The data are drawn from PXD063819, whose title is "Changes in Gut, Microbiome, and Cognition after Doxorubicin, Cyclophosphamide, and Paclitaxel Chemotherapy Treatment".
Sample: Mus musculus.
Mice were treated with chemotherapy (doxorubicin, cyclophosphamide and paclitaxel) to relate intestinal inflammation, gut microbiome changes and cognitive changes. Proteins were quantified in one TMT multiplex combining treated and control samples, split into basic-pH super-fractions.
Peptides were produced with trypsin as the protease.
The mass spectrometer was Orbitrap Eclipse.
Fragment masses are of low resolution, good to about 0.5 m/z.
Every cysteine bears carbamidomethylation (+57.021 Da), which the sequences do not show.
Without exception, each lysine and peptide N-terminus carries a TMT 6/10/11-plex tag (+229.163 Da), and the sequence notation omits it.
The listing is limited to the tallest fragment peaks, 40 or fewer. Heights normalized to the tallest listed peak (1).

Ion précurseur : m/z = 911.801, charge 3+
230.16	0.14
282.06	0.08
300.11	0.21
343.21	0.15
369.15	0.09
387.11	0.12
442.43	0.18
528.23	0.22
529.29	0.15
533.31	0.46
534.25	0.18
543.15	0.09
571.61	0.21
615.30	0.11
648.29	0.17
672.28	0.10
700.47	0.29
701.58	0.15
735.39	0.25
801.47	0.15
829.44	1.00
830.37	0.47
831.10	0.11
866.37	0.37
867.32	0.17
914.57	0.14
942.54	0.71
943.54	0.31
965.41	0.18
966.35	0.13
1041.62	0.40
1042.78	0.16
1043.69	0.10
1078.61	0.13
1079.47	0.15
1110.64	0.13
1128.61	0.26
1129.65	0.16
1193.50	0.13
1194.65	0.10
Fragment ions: y5 at 533.31, y6 at 648.29, y7 at 735.39, y8 at 866.37, y9 at 965.41, y10 at 1078.61, y11 at 1193.50, b1 at 343.21, b2 at 442.43, b4 at 700.47, b5 at 829.44, b6 at 942.54, b7 at 1041.62, b8 at 1128.61, b8-H2O at 1110.64, a5 at 801.47, a6 at 914.57, y5 isotope at 534.25, b4 isotope at 701.58, b5 isotope at 830.37, y8 isotope at 867.32, b6 isotope at 943.54, y9 isotope at 966.35, b7 isotope at 1042.78, y11 isotope at 1194.65
Leading candidate: LVEEEIVSPSDLDLVMSDGLGMR
Chance of being right: 99%
Monoisotopic mass: 2732.3815 Da
Share of listed intensity explained: 77%
Taxon: Mus musculus
Observed mass: 2732.381 Da